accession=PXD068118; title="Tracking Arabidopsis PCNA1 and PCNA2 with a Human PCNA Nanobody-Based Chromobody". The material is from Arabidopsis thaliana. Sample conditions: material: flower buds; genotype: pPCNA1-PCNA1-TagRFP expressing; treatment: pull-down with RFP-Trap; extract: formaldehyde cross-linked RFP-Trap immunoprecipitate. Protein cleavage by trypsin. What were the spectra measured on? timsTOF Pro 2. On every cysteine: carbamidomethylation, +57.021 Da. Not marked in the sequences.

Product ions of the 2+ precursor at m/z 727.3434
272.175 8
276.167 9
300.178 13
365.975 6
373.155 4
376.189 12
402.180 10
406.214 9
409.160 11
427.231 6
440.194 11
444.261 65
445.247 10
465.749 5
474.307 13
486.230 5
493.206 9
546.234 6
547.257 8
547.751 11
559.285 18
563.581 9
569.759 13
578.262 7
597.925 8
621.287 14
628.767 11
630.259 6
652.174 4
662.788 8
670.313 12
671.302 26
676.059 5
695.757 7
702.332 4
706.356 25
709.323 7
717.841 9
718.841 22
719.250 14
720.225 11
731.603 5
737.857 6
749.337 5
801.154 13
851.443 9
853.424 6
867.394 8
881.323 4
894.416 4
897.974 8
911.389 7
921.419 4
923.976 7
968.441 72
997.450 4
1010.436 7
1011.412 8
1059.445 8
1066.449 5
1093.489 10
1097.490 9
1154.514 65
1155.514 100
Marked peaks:
- a2, 272.18
- y2, 276.17
- y4-NH3, 427.23
- y4, 444.26
- b4, 486.23
- y5, 559.29
- y6, 706.36
- precursor-NH3++, 718.84
- y7, 853.42
- y8, 968.44
- b8, 1010.44
- y9, 1097.49
- y10, 1154.51
Possible peptides: {"LWGEN(deam)FFDPATR": "99%"}
Mods: deamidation on N5
Elemental formula: C68H92N16O20
Calculated monoisotopic mass: 1452.6674 Da
Precursor error: +3.3 ppm
Matched intensity: 38%
Bonds covered: 8 of 11
Protein match: Elongation factor 2 (LOS1, Q9ASR1)
Residues: 244-255
Observed mass: 1452.672 Da
Residues the ladder does not order: L1-W2, P9-A10, T11-R12